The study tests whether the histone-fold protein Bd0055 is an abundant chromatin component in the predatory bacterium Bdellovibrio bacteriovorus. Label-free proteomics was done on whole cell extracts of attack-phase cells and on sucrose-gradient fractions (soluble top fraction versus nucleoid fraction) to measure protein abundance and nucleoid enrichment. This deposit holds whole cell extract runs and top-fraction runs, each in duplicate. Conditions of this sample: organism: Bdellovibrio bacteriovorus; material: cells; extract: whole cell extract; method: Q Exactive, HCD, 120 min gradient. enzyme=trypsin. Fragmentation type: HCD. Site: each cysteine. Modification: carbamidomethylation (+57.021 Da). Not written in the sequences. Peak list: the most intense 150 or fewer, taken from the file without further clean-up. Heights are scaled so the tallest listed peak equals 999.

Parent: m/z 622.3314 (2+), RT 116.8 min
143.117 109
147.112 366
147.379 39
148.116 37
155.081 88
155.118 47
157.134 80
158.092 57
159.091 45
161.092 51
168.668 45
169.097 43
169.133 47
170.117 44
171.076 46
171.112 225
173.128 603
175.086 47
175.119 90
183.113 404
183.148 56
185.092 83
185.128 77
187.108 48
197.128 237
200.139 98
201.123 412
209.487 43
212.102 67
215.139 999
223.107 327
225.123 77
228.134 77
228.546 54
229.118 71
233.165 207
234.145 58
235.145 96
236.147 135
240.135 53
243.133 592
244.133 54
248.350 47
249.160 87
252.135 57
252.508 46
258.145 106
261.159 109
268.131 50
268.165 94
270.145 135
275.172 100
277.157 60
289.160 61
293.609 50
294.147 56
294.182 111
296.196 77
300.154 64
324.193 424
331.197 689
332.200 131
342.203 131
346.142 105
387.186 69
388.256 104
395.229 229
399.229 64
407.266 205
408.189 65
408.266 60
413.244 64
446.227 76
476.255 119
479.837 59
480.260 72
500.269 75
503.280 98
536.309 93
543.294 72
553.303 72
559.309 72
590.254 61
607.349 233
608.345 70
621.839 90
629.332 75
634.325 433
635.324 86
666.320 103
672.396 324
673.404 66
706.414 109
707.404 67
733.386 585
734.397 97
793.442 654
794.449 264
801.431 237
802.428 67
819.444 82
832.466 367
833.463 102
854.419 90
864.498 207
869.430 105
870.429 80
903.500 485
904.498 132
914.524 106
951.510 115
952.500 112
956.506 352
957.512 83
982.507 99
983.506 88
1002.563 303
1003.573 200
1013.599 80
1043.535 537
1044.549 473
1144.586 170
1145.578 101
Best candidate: VTSYSVAELFK
Certainty: secure
Modified residues: none; Calculated mass: 1242.6496 Da; Mass error: -1.1 ppm; Explained intensity: 27%; Taxon: Bdellovibrio bacteriovorus; Observed mass: 1242.648 Da
Assigned peaks: 147.112 [y(1)]; 294.182 [y(2)]; 407.266 [y(3)]; 536.309 [y(4)]; 607.349 [y(5)]; 706.414 [y(6)]; 793.442 [y(7)]; 956.506 [y(8)]; 1043.535 [y(9)]; 1144.586 [y(10)]; 201.123 [b(2)]; 277.157 [y(2)-17]; 183.113 [b(2)-18]; 270.145 [b(3)-18]; 173.128 [a(2)]; 240.135 [internal SVA-18]; 258.145 [internal SVA]; 300.154 [internal VAE]; 387.186 [internal SVAE]; 148.116 [y(1) 13C]; 408.266 [y(3) 13C]; 794.449 [y(7) 13C]; 957.512 [y(8) 13C]
Probable co-eluting peptide: EIVAVVMDLQK [z=2] - 243.133 [b(2)]; 275.172 [y(2)]; 342.203 [b(3)]; 388.256 [y(3)]; 503.280 [y(4)]; 634.325 [y(5)]; 733.386 [y(6)]; 903.500 [y(8)]; 1002.563 [y(9)]